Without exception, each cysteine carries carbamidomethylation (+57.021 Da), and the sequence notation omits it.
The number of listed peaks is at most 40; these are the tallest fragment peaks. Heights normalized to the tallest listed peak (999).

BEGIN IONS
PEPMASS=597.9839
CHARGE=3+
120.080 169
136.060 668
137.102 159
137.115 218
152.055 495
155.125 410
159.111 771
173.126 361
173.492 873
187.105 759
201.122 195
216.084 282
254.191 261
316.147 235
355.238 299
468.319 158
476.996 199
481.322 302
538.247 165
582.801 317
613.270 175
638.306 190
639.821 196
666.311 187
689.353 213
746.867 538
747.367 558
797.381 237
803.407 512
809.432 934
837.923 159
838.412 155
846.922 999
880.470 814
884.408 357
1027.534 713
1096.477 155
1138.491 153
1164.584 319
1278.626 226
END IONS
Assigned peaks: y1 +K[+8.0142] (155.125) | y2 +V (254.191) | y3 +T (355.238) | y4 +L (468.319) | y7 +PDE (809.432) | y8 +A (880.470) | y9 +F (1027.534) | y10 +H (1164.584) | y10++ (582.801) | y11 +N (1278.626) | y11++ (639.821) | y12++ +V (689.353) | y13++ +D (746.867) | y14++ +L (803.407) | y15++ +S (846.922) | b2 +VS (187.105) | y1-H2O (137.115) | y15-H2O++ (837.923) | y15-NH3++ (838.412) | b7-H2O (747.367) | a2 (159.111) | int(SL-CO) (173.126) | int(SL) (201.122) | int(SLD) (316.147) | immonium F (120.080)
Putative IDs:
1. VSLDVNHFAPDELTVK[+8.0142]: 0.99
Molecular formula: C74[13C]6H126N18[15N]2O26
Monoisotopic mass: 1790.9294 Da
Mass error: +0.3 ppm
Protein match: Heat shock protein beta-1 (HSPB1, P04792)
Residues the ladder does not order: P10-E12

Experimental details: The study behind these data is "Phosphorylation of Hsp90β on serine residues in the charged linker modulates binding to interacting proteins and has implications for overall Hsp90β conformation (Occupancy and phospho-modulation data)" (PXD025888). Sample source (organism): Homo sapiens. Measurements were performed with Orbitrap Fusion as the instrument.